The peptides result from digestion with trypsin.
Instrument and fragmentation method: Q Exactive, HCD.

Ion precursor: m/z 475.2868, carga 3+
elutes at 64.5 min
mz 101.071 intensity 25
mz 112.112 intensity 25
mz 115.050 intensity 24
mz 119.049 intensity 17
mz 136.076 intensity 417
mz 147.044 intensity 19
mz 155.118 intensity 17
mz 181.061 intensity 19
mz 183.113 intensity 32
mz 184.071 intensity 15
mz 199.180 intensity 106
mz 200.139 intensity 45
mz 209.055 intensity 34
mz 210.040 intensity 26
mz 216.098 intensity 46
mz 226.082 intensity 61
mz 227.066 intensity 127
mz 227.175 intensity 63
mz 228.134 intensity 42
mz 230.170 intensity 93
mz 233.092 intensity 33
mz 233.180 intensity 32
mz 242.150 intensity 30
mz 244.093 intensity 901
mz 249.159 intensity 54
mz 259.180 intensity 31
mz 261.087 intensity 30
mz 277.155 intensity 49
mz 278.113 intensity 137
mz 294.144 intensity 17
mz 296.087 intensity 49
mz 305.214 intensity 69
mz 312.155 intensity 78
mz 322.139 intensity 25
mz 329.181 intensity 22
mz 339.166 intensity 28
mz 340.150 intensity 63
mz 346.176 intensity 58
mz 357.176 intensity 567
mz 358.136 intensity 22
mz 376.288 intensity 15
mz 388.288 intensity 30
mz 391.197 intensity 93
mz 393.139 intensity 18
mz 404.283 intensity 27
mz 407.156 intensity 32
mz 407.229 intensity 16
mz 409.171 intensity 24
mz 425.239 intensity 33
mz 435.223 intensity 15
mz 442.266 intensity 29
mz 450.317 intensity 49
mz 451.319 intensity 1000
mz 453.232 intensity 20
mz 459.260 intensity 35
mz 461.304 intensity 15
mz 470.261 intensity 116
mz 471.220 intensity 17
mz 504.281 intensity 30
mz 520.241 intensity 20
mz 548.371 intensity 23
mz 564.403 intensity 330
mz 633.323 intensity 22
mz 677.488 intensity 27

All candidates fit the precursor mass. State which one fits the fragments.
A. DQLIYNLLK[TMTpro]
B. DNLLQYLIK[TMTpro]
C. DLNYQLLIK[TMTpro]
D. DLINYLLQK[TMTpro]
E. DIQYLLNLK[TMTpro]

(A)
Matches (b and y ions) = 7 for A, 3 for B, 3 for C, 1 for D and 5 for E.

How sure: 0.99
Annotation:
  101.071 immonium Q
  136.076 immonium Y
  199.180 internal LI-CO
  200.139 internal NL-CO
  216.098 a2
  226.082 b2-H2O
  227.066 b2-NH3
  227.175 internal LI
  228.134 internal NL
  242.150 internal QL
  244.093 b2
  249.159 internal IY-CO
  277.155 internal IY
  278.113 internal YN
  305.214 intact tag
  329.181 a3
  339.166 b3-H2O
  340.150 b3-NH3
  357.176 b3
  391.197 internal IYN
  442.266 a4
  451.319 y1
  453.232 b4-NH3
  470.261 b4
  504.281 internal LIYN
  564.403 y2
  633.323 b5
  677.488 y3